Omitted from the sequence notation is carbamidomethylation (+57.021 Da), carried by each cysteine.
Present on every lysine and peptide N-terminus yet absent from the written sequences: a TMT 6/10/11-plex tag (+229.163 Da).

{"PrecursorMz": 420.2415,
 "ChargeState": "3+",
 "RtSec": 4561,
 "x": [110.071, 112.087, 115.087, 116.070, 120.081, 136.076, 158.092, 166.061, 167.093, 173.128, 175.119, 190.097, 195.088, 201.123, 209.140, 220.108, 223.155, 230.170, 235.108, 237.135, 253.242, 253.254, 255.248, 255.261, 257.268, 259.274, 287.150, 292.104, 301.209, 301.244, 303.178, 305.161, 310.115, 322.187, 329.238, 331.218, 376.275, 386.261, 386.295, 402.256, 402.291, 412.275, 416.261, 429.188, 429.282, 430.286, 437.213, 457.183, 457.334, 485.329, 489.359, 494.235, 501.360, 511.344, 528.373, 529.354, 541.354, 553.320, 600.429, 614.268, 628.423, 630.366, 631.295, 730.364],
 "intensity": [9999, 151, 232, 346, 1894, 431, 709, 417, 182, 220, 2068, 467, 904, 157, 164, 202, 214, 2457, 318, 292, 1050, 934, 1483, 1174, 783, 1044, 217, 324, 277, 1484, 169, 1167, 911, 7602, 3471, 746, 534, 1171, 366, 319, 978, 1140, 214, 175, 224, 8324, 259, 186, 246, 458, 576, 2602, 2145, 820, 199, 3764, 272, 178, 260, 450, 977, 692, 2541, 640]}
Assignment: VTVVHGDFR (0.99)
Mass error: -0.5 ppm
Matched intensity: 78%
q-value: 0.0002
Source protein: Acyl-CoA dehydrogenase family member 10 (MGAL_10B017474, A0A8B6GBP5)
Measured neutral mass: 1257.703 Da
Annotated peaks: H immonium at 110.07; R-NH3 immonium at 112.09; F immonium at 120.08; y1-NH3+ at 158.09; internal HG-CO at 167.09; internal TV-CO at 173.13; y1+ at 175.12; internal HG at 195.09; internal TV at 201.12; internal VH-CO at 209.14; cleaved tag at 230.17; internal VH at 237.14; a1+ at 301.24; y2-NH3+ at 305.16; internal HGD at 310.12; y2+ at 322.19; b1+ at 329.24; a2+ at 402.29; b2-H2O+ at 412.28; b2+ at 430.29; y3+ at 437.21; internal HGDF at 457.18; y4+ at 494.24; a3+ at 501.36; b3-H2O+ at 511.34; b3+ at 529.35; a4+ at 600.43; y5-NH3+ at 614.27; b4+ at 628.42; y5+ at 631.30; y6+ at 730.36

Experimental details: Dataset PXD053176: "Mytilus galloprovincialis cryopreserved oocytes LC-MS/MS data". The sample comes from Mytilus galloprovincialis. Experimental condition: material: oocytes; multiplexed conditions: seawater control, DMSO 1.5 M, ethylene glycol 1.5 M, each cryoprotectant with flash freezing or monitored slow freezing; fraction: 5. Digestion protease: trypsin. Source instrument: LTQ Orbitrap Elite.